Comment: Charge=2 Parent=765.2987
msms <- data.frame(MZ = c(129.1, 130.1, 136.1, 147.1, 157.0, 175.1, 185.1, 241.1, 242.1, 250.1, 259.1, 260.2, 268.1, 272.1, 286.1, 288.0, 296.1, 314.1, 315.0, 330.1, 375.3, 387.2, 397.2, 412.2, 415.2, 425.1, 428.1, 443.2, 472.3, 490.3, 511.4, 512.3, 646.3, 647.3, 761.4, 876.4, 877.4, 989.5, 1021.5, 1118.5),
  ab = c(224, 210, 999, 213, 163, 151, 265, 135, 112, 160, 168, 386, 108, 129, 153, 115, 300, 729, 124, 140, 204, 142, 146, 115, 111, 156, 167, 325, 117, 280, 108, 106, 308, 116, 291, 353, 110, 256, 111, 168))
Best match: S[+79.9663]DEELDDGVDDLK [99%]
Modifications: phosphorylation on S1
Precursor error: +0.7 ppm
Observed mass: 1528.583 Da
Order taken from the database: S1-E3, G8-V9
Marked peaks: 147.1 (y1), 260.2 (y2), 375.3 (y3), 490.3 (y4), 646.3 (y6), 761.4 (y7), 876.4 (y8), 989.5 (y9), 1118.5 (y10), 412.2 (b3), 129.1 (y1-H2O), 472.3 (y4-H2O), 185.1 (b2-H3PO4), 314.1 (b3-H3PO4), 443.2 (b4-H3PO4), 647.3 (y6 isotope), 877.4 (y8 isotope)

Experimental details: Sampled organism(s): Mus musculus. The peptides were measured on Orbitrap Fusion Lumos. Fragment m/z values are accurate only to about 0.5.